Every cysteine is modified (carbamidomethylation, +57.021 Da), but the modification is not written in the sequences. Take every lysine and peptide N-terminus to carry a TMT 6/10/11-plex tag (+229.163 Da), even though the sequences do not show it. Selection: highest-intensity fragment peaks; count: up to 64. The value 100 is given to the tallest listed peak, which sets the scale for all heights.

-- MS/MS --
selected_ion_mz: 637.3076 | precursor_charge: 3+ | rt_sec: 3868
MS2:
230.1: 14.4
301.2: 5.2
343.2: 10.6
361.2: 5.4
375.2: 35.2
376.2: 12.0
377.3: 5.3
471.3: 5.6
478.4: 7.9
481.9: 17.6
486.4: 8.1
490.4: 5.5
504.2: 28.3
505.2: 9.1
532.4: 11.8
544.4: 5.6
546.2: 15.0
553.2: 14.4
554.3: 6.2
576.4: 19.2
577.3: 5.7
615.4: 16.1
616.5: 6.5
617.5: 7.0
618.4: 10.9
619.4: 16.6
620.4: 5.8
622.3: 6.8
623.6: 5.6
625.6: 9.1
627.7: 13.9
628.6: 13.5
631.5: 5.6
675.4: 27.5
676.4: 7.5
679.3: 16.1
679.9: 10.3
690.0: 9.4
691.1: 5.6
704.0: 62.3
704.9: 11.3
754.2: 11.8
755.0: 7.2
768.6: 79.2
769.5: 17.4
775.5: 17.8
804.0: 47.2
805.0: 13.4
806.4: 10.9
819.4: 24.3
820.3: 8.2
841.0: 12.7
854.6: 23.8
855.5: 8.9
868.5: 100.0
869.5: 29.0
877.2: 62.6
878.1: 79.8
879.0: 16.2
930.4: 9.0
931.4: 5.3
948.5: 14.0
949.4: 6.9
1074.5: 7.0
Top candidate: MSQVMREWEEAER - very strong
Formula: C77[13C]4H129N22[15N]O26S2
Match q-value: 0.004
Protein: Amyloid-beta precursor protein (APP, P05067)
Location: 406-418
Neutral mass: 1908.901 Da
Annotated peaks:
375.2: y(3)
504.2: y(4)
819.4: y(6)
948.5: y(7)
553.2: y(8)^2
618.4: y(9)^2
775.5: y(12)^2
361.2: b(1)
576.4: b(3)
675.4: b(4)
806.4: b(5)
481.9: b(6)^2
546.2: b(7)^2
704.0: b(9)^2
768.6: b(10)^2
804.0: b(11)^2
868.5: b(12)^2
930.4: y(7)-H2O
376.2: y(3) 13C
505.2: y(4) 13C
577.3: b(3) 13C
676.4: b(4) 13C
820.3: y(6) 13C
949.4: y(7) 13C

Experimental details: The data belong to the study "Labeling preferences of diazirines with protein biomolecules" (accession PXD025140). This one is from Homo sapiens. Sample conditions: strain: SK-N-SH; material: cells; extract: streptavidin enrichment of probe-labelled proteins, tryptic peptides; fraction: fraction 3. Enzyme used for proteolysis: trypsin. Tandem mass spectra were obtained on Orbitrap Fusion by means of CID fragmentation. Fragment m/z values are accurate only to about 0.5.